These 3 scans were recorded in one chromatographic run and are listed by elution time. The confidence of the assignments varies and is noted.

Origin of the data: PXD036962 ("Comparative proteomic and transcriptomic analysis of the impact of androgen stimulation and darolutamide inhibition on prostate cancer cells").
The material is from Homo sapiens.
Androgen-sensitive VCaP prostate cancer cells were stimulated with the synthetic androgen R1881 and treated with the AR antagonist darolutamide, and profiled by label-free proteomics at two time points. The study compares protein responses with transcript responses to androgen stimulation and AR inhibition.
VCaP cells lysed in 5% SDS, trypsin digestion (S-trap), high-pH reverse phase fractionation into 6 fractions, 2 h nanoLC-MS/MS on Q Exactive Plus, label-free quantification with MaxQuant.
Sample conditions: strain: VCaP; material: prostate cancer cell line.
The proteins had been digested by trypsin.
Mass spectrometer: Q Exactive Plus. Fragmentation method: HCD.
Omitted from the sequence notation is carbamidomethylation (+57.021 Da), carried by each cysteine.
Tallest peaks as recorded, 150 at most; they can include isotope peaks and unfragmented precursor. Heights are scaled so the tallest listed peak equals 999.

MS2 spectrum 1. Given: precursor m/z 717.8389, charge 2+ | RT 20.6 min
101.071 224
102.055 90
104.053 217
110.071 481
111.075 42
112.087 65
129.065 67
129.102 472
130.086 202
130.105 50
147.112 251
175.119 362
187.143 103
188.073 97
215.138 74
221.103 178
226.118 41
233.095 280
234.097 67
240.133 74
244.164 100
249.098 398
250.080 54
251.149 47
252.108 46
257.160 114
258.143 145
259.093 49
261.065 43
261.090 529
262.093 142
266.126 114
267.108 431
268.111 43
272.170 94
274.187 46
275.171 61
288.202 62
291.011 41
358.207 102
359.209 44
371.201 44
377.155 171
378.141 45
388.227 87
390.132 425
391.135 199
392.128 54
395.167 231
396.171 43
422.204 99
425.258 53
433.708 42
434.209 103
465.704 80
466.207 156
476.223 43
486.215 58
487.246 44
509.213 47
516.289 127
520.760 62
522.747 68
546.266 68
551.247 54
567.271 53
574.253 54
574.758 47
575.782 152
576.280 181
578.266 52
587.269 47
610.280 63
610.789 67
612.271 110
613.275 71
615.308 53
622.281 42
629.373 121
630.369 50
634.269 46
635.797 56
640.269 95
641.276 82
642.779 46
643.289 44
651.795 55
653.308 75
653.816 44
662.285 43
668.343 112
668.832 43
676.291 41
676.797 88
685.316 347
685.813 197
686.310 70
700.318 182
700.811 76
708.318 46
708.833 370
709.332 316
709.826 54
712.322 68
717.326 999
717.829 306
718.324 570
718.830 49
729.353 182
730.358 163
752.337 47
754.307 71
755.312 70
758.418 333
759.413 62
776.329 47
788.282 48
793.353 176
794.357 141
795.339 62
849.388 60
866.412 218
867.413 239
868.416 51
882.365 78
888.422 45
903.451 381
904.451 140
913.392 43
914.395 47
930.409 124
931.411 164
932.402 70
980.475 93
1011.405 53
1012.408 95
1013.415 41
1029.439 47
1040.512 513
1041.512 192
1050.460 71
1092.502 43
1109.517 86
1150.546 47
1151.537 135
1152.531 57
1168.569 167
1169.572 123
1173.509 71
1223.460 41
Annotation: -
Best hit: unassigned

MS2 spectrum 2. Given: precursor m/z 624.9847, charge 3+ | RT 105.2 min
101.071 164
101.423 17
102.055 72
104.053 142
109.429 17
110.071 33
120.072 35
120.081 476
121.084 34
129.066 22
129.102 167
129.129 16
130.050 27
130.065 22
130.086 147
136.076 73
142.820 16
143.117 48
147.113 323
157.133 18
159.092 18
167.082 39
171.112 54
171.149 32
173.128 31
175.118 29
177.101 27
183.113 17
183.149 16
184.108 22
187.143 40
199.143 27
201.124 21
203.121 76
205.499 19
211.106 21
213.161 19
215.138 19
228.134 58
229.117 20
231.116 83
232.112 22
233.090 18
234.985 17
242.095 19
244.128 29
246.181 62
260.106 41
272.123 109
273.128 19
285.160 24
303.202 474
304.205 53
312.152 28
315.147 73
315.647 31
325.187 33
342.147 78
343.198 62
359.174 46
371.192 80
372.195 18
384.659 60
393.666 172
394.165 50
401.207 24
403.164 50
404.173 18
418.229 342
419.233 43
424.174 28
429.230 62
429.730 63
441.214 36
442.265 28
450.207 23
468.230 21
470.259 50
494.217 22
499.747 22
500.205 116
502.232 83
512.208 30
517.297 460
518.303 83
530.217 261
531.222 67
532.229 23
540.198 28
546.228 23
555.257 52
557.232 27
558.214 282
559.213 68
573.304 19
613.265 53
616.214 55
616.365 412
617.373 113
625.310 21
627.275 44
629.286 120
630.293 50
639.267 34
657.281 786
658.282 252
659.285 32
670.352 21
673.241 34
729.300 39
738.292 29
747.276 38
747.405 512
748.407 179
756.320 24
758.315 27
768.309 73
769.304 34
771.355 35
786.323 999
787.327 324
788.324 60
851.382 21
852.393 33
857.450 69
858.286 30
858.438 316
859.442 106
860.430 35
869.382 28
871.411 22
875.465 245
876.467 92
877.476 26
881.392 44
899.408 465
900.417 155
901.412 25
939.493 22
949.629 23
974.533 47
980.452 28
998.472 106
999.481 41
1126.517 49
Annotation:
786.323  b7+
657.281  b6+
747.405  y7+
120.081  immonium F
303.202  y3+
899.408  b8+
517.297  y5+
616.365  y6+
418.229  y4+
787.327  b7+ isotope
147.113  y1+
858.438  y8-NH3+
558.214  b5+
530.217  a5+
658.282  b6+ isotope
875.465  y8+
748.407  y7+ isotope
129.102  y1-H2O+
101.071  immonium Q
900.417  b8+ isotope
130.086  y1-NH3+
104.053  immonium M
629.286  a6+
617.373  y6+ isotope
272.123  internal-VDG
998.472  b9+
859.442  y8-NH3+ isotope
876.467  y8+ isotope
231.116  internal-MV
518.303  y5+ isotope
371.192  internal-VVDG
203.121  internal-MV-CO
768.309  b7-H2O+
102.055  immonium E
857.450  y8-H2O+
559.213  b5+ isotope
531.222  a5+ isotope
429.730  y8-H2O++ isotope
246.181  y2+
429.230  y8-H2O++
788.324  b7+ 2nd isotope
228.134  internal-VQ
171.112  b2+
304.205  y3+ isotope
630.293  a6+ isotope
470.259  internal-ELVQ
143.117  a2+
974.533  y9+
359.174  internal-VQM
881.392  b8-H2O+
419.233  y4+ isotope
260.106  internal-QM
999.481  b9+ isotope
121.084  immonium F isotope
639.267  b6-H2O+
659.285  b6+ 2nd isotope
171.149  internal-VV-CO
540.198  b5-H2O+
199.143  internal-VV
877.476  y8+ 2nd isotope
401.207  y4-NH3+
532.229  a5+ 2nd isotope
232.112  internal-QM-CO
871.411  a8+
211.106  internal-VE-H2O
201.124  internal-VE-CO
229.117  internal-VE
273.128  internal-VDG isotope
213.161  internal-LV
372.195  internal-VVDG isotope
Best hit: LGFSEVELVQMVVDGVK plus an aluminium ion in place of three protons (+23.958 Da), site not determined
ID confidence: very likely, 90%

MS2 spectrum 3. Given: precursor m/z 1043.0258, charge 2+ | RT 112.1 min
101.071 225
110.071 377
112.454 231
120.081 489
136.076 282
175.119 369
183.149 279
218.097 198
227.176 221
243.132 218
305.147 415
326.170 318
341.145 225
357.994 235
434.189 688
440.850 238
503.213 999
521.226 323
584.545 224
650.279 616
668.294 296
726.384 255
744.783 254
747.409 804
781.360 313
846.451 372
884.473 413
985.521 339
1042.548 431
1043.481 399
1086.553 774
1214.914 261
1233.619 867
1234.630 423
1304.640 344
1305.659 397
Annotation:
503.213  b4-H2O+
1233.619  y10+
747.409  y6+
1086.553  y9+
434.189  b3+
650.279  b5-H2O+
120.081  immonium F
1234.630  y10+ isotope
305.147  b2+
884.473  y7+
110.071  immonium H
175.119  y1+
985.521  y8+
521.226  b4+
781.360  b6+
668.294  b5+
136.076  immonium Y
101.071  immonium Q
243.132  internal-LE
Best hit: [Formyl]-YLESFLAFTTHPSQFLR
ID confidence: very likely, 90%